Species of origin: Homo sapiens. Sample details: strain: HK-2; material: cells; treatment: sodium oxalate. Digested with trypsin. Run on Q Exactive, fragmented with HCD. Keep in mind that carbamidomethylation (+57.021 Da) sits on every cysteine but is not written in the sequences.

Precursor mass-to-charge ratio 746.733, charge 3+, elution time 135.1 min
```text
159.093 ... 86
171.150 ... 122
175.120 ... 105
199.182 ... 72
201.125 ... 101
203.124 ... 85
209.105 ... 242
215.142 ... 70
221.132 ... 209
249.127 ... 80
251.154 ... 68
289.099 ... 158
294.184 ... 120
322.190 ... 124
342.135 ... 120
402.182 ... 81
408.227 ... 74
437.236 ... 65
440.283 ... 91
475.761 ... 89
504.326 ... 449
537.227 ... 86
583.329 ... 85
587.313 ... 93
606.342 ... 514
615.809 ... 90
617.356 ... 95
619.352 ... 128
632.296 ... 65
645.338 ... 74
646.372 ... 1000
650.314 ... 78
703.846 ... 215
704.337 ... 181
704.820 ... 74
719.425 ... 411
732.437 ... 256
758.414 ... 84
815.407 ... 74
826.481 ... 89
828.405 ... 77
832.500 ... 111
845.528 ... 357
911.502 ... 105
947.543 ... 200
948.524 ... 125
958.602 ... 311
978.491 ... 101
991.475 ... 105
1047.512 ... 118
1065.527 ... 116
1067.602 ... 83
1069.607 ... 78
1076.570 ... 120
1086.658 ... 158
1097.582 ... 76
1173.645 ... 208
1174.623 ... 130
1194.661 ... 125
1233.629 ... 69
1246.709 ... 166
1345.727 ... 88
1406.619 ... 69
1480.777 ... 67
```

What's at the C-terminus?
Residue: arginine (R).

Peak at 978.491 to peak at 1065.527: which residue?
Gap of 87.036 observed, consistent with residue mass 87.032 for serine (S).

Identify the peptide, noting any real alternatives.
1. AHLWHLGYSPEDIIGNIFR (0.99)

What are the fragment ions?
175.12 y1, 606.34 y5, 719.43 y6, 832.50 y7, 947.54 y8, 1076.57 y9, 1173.65 y10, 587.31 y10 2+, 1480.78 y13, 209.11 b2, 322.19 b3, 645.34 b5, 758.41 b6, 408.23 b7 2+, 978.49 b8, 1065.53 b9, 703.85 y12-NH3 2+, 1047.51 b9-H2O, 437.24 internal HLW, 159.09 Imm-W

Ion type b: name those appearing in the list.
b2, b3, b5, b6, b7, b8 and b9.

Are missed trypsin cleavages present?
None present.

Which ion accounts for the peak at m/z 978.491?
The m/z 978.491 peak is b8, meaning the first 8 residues (AHLWHLGY), charge 1+.